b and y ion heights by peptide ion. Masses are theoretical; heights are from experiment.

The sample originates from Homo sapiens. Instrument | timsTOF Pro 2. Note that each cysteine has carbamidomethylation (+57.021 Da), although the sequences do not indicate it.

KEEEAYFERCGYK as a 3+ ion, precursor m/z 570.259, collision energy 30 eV
790.84  1.000 <y12^2>
726.32  0.979 <y11^2>
480.22  0.877 <y7^2>
781.83  0.862 <b12^2>
597.27  0.806 <y9^2>
449.20  0.694 <b7^2>
661.80  0.663 <y10^2>
683.33  0.592 <y5>
387.19  0.485 <b3>
750.33  0.449 <b6>
959.44  0.408 <y7>
516.23  0.352 <b4>
812.37  0.332 <y6>
1193.54  0.326 <y9>
587.27  0.286 <b5>
1399.59  0.275 <b11>
1122.50  0.260 <y8>
1322.58  0.235 <y10>
700.30  0.230 <b11^2>
561.76  0.056 <y8^2>

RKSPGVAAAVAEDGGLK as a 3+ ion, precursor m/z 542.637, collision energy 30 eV
469.28  1.000 <b10^2>
579.31  0.929 <y13^2>
689.35  0.923 <y7>
504.80  0.905 <b11^2>
309.66  0.821 <y6^2>
618.31  0.470 <y6>
1008.59  0.333 <b11>
937.56  0.322 <b10>

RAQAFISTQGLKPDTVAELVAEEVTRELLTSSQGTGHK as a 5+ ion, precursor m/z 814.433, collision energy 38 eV
807.93  1.000 <b15^2>
857.47  0.886 <b16^2>
587.32  0.591 <b11^2>
1021.53  0.583 <y19^2>
936.48  0.561 <y17^2>
1003.53  0.548 <b9>
757.41  0.540 <b14^2>
530.78  0.536 <b10^2>
1014.05  0.515 <b19^2>
1078.07  0.511 <y20^2>
892.99  0.477 <b17^2>
629.33  0.456 <y12^2>
1060.55  0.451 <b10>
714.35  0.447 <y7>
1163.62  0.435 <b22^2>
228.15  0.418 <b2>
801.38  0.418 <y8>
807.43  0.397 <y15^2>
902.43  0.388 <y9>
427.24  0.354 <b4>
499.26  0.354 <y5>
1128.60  0.350 <y11>
627.32  0.346 <y6>
1142.59  0.342 <y21^2>
871.96  0.295 <y16^2>
972.00  0.253 <y18^2>
687.39  0.245 <b6>
1015.52  0.240 <y10>
1173.64  0.211 <b11>
875.47  0.114 <b8>
957.51  0.055 <b18^2>